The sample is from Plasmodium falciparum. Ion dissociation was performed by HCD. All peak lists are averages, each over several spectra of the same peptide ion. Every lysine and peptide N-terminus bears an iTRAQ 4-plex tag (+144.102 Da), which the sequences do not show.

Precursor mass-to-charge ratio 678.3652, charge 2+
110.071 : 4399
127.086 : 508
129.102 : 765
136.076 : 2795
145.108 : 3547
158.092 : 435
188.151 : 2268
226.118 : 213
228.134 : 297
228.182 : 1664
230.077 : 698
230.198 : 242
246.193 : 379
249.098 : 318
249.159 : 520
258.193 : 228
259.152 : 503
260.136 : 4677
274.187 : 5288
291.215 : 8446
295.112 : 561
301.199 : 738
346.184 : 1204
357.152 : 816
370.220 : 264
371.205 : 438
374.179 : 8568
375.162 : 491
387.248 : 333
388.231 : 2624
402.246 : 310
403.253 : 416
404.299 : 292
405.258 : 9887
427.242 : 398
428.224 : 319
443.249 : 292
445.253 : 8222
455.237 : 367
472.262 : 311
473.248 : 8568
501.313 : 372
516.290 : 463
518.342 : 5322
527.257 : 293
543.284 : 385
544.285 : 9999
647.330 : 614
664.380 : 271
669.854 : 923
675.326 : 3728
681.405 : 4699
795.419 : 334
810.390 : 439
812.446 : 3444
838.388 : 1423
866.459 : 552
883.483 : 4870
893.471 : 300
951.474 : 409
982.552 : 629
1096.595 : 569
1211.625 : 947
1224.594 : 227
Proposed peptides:
1. DNVAMYINK [0.99]
PTMs: only the fixed ones
Elemental formula: C54[13C]6H98N14[15N]2O17S
Monoisotopic mass: 1354.7159 Da
Matched intensity: 85%
Bond coverage: 8 of 8
Stretches of unproven order: none
What each peak is: [(291.215, "y1"), (405.258, "y2"), (518.342, "y3"), (681.405, "y4"), (812.446, "y5"), (883.483, "y6"), (982.552, "y7"), (1096.595, "y8"), (260.136, "b1"), (374.179, "b2"), (473.248, "b3"), (544.285, "b4"), (675.326, "b5"), (838.388, "b6"), (951.474, "b7"), (274.187, "y1-17"), (387.248, "y2-18"), (388.231, "y2-17"), (501.313, "y3-17"), (664.380, "y4-17"), (795.419, "y5-17"), (866.459, "y6-17"), (357.152, "b2-17"), (455.237, "b3-18"), (527.257, "b4-17"), (346.184, "a2"), (445.253, "a3"), (516.290, "a4"), (647.330, "a5"), (810.390, "a6"), (669.854, "prec-17^2"), (228.134, "internal IN"), (295.112, "internal MY"), (136.076, "imm(Y)"), (145.108, "tag ion")]